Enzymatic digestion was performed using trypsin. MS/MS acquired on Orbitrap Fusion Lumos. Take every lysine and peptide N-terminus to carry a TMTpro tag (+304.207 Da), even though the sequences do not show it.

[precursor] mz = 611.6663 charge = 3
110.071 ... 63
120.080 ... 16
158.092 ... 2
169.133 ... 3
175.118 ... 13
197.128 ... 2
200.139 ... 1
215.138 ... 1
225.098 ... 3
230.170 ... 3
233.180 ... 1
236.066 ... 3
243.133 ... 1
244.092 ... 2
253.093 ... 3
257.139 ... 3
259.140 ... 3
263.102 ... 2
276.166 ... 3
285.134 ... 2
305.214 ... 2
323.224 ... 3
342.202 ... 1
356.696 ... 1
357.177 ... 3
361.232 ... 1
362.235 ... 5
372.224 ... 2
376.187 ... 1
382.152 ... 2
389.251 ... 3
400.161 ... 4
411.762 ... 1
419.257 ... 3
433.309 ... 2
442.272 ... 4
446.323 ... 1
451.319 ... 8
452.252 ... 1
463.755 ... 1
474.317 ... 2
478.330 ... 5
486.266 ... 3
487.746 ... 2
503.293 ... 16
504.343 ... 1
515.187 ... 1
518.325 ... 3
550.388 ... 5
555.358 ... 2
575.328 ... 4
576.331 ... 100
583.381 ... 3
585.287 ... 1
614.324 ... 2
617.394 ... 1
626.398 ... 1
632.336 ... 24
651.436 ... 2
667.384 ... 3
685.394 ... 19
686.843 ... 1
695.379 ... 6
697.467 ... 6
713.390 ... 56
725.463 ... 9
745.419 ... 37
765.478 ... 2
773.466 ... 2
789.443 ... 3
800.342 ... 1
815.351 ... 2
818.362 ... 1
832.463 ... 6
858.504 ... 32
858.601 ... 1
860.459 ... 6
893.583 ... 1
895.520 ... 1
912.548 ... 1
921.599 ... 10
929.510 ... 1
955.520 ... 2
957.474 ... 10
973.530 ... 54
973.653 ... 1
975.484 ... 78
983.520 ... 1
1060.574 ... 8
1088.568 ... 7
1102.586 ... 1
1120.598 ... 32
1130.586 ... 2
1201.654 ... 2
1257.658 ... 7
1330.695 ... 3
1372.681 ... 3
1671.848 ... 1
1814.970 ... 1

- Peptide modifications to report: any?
  None.

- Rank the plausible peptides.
  GVDHFDIIENLTR (prob. 99%)

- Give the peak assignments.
  576.331 [b3], 975.484 [b6], 110.071 [imm(H)], 713.390 [b4], 973.530 [y8], 745.419 [y6], 1120.598 [y9], 858.504 [y7], 632.336 [y5], 685.394 [a4], 503.293 [y4], 120.080 [imm(F)], 175.118 [y1], 957.474 [b6-H2O], 1060.574 [a7], 1257.658 [y10], 1088.568 [b7], 695.379 [b4-H2O], 832.463 [a5], 860.459 [b5], 362.235 [b1], 400.161 [int DHF], 486.266 [y4-NH3], 259.140 [y2-NH3], 253.093 [int DH], 225.098 [int DH-CO], 276.166 [y2], 357.177 [int IEN], 257.139 [int HF-CO], 1330.695 [b9], 389.251 [y3], 1372.681 [y11], 263.102 [int FD], 158.092 [y1-NH3], 285.134 [int HF], 197.128 [int LT-H2O], 614.324 [y5-H2O], 955.520 [y8-H2O], 433.309 [a2], 1201.654 [b8], 305.214 [whole tag], 244.092 [int EN], 372.224 [y3-NH3], 243.133 [int IE], 215.138 [int LT], 342.202 [int DII], 376.187 [int FDI], 1102.586 [y9-H2O], 515.187 [int DHFD], 686.843 [y11^2]

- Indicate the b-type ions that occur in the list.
  b1, b3, b4, b5, b6, b7, b8 and b9.

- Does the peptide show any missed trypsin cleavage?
  None present.

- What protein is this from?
  Kynurenine formamidase (Afmid, Q8K4H1), residues 276 to 288.